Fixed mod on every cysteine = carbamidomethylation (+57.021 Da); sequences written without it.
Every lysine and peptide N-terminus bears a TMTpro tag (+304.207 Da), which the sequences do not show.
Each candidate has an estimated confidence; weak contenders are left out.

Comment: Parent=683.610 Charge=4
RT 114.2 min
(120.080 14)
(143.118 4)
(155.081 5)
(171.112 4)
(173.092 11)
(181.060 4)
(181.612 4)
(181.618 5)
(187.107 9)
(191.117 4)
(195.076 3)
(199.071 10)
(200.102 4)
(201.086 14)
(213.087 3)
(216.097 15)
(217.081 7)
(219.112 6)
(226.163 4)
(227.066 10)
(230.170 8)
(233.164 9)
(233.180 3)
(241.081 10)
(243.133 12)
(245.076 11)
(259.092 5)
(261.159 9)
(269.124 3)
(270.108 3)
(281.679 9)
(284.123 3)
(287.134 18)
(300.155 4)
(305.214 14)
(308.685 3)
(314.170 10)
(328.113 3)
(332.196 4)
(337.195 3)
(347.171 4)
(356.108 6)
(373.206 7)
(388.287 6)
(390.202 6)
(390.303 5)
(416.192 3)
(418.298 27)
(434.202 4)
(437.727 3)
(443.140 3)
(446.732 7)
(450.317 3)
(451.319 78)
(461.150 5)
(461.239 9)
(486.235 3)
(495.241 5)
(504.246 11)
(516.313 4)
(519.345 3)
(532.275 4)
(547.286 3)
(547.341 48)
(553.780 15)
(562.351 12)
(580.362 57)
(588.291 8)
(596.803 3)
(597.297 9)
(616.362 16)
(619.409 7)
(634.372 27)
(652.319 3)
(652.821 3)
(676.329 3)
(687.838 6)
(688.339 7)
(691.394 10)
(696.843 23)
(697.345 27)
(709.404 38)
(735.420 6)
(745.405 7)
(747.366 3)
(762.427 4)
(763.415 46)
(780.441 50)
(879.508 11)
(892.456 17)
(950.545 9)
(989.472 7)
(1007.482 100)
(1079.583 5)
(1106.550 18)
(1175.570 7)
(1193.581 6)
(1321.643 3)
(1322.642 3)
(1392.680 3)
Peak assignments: 451.319: y1 | 226.163: y1^2+ | 580.362: y2 | 709.404: y3 | 780.441: y4 | 879.508: y5 | 950.545: y6 | 1079.583: y7 | 418.298: b1 | 547.341: b2 | 634.372: b3 | 763.415: b4 | 892.456: b5 | 1007.482: b6 | 1106.550: b7 | 1193.581: b8 | 1321.643: b9 | 1392.680: b10 | 562.351: y2-H2O | 281.679: y2-H2O^2+ | 691.394: y3-H2O | 762.427: y4-H2O | 616.362: b3-H2O | 745.405: b4-H2O | 989.472: b6-H2O | 1175.570: b8-H2O | 390.303: a1 | 519.345: a2 | 735.420: a4 | 143.118: AV-CO internal | 171.112: AV internal | 173.092: EA-CO internal | 187.107: VS internal | 191.117: AF-CO internal | 199.071: ES-H2O internal | 200.102: QA internal | 201.086: EA internal | 216.097: SQ internal | 217.081: ES internal | 219.112: AF internal | 227.066: ED-H2O internal | 233.164: FL-CO internal | 241.081: EE-H2O internal | 243.133: LE internal | 245.076: ED internal | 259.092: EE internal | 261.159: FL internal | 269.124: SQA-H2O internal | 287.134: SQA internal | 300.155: EAV internal | 314.170: LEA internal | 332.196: AFL internal | 347.171: QAF internal | 390.202: FLE internal | 434.202: SQAF internal | 461.150: SEED internal | 461.239: AFLE internal | 120.080: immonium F | 305.214: whole tag | 1322.642: b9 13C
First choice: LESEEDVSQAFLEAVAEEK [very high]
Mods: only the fixed ones; Elemental formula: C107[13C]14H193N23[15N]4O43; Matched intensity: 79%; From protein: Myosin light chain kinase, smooth muscle (MYLK, Q15746); Taxon: Homo sapiens; Precursor neutral mass: 2730.411 Da; Residues the ladder does not order: F11-L12

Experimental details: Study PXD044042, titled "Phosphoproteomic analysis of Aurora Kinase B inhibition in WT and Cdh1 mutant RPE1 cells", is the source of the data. The analysed material came from Homo sapiens. Sample conditions: strain: RPE1; material: cells; tmt mix: wild type and Cdh1 mutant, barasertib and untreated. The digesting enzyme was trypsin. Run on Orbitrap Eclipse, fragmented with HCD.